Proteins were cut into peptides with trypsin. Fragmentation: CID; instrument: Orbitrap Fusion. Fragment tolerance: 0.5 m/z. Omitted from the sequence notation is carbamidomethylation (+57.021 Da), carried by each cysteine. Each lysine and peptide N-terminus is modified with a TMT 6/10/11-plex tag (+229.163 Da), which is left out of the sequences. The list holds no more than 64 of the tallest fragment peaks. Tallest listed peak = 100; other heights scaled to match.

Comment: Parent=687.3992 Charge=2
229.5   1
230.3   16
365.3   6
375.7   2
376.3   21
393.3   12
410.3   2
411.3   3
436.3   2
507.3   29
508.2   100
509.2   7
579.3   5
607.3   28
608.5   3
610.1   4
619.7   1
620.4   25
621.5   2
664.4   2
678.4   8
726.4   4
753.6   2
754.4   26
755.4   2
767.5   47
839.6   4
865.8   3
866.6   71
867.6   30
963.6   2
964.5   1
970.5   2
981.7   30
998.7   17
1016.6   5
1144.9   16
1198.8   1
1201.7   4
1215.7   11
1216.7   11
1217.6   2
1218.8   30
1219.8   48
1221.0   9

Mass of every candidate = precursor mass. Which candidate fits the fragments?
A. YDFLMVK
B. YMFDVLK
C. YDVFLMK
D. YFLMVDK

The answer is C, YDVFLMK.

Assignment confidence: very high
Fragment assignments: b2 508.2 | y5 866.6 | y4 767.5 | y5 M+1 867.6 | y6 981.7 | y2 507.3 | b3 607.3 | b4 754.4 | y3 620.4 | y1 376.3 | b6 998.7 | b1 393.3 | parent-H2O++ 678.4 | b2 M+1 509.2 | a1 365.3 | a3 579.3 | a4 726.4 | a5 839.6 | b4 M+1 755.4 | y3 M+1 621.5 | y6-H2O 963.6